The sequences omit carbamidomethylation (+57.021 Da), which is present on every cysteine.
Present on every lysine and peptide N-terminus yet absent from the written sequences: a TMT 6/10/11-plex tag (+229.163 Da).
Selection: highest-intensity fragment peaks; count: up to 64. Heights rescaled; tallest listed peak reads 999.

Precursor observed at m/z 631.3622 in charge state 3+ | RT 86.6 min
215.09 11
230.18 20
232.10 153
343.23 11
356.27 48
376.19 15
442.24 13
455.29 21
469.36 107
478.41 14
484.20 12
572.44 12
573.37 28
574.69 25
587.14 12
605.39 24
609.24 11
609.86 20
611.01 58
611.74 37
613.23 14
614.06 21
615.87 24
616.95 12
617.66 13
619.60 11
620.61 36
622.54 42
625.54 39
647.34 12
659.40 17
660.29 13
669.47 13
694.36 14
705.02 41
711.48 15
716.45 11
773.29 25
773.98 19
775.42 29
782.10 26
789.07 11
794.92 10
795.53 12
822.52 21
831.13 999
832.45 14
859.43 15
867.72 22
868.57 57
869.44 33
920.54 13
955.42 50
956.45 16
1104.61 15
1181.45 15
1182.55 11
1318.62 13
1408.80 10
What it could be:
* IVIRPEPNLFHDGR, 0.99
Mods: only the fixed ones | Molecular formula: C83[13C]4H139N24[15N]O22 | Calculated mass: 1891.0631 Da | Error: +0.9 ppm | Explained intensity: 61% | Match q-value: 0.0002 | Protein: Laminin subunit alpha-2 (LAMA2, P24043) | Protein positions: 2609-2622 | Organism: Homo sapiens | Measured neutral mass: 1891.065 Da | Residues whose order the peaks leave open: V2-E6, P7-F10, H11-D12, G13-R14
Annotation:
b12++	831.13
y2	232.10
b6++ or y8-H2O++	469.36
y8	955.42
b9-H2O++	622.54
b10++	705.02
precursor-H2O+++	625.54
y13++	775.42
y8 M+1	956.45

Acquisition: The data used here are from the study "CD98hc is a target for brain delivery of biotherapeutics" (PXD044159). Sample origin: Homo sapiens. Digested with trypsin. For these measurements the instrument was Orbitrap Fusion and fragmentation was done by CID. MS2 resolution: low (0.5 m/z tolerance).